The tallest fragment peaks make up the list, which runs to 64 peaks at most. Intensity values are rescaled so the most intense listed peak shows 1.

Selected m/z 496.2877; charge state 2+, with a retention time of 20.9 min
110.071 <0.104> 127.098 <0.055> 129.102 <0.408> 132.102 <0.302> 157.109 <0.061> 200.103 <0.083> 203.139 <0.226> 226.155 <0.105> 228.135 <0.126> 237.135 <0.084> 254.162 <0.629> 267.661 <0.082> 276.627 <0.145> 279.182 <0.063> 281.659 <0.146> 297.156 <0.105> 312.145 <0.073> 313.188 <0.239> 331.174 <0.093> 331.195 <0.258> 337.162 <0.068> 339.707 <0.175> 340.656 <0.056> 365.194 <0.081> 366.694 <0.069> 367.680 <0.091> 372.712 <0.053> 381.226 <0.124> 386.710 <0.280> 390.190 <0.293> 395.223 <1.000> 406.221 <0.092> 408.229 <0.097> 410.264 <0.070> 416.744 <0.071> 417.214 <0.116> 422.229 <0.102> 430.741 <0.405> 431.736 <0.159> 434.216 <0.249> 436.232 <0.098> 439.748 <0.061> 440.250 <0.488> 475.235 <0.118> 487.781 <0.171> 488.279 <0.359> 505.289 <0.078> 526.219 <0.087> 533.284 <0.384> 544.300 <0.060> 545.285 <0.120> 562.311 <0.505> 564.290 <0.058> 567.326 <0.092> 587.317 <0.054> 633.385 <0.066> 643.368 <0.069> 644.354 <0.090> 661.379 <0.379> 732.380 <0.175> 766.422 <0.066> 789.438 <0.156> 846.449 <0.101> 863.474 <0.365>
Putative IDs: {"KPAQHVQAL": "high"}
PTMs: none | Formula: C44H74N14O12 | Calculated monoisotopic mass: 990.5611 Da | Share of listed intensity explained: 61% | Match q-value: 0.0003 | From protein: Telomerase protein component 1 (TEP1, Q99973) | Position in protein: 452-460 | Organism: Homo sapiens | Observed mass: 990.561 Da | Residues the ladder does not order: A3-Q4
Matched peaks:
110.071 → Imm-H
132.102 → y1
200.103 → AQ internal
203.139 → y2
226.155 → b2
228.135 → VQ internal
237.135 → HV internal
279.182 → b3-18
281.659 → b5(2+)
297.156 → PAQ internal
313.188 → y3-18
331.195 → y3
337.162 → AQH internal
365.194 → QHV internal
386.710 → b7-17(2+)
395.223 → b7(2+)
408.229 → b4-17
422.229 → b8-17(2+)
430.741 → b8(2+)
434.216 → PAQH internal
436.232 → AQHV internal
487.781 → p-17(2+)
533.284 → PAQHV internal
544.300 → b5-18
545.285 → b5-17
562.311 → b5
567.326 → y5
633.385 → a6
643.368 → b6-18
644.354 → b6-17
661.379 → b6
766.422 → y7
789.438 → b7
846.449 → y8-17
863.474 → y8

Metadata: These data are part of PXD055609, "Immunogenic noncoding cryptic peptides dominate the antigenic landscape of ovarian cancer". The sample originates from Homo sapiens. Experimental condition: clinical group: metastatic ovarian cancer; extract: HLA class I immunopeptidome. No digest: the peptides were measured without adding a protease. The measurements used Orbitrap Eclipse as the mass spectrometer and HCD for fragmentation.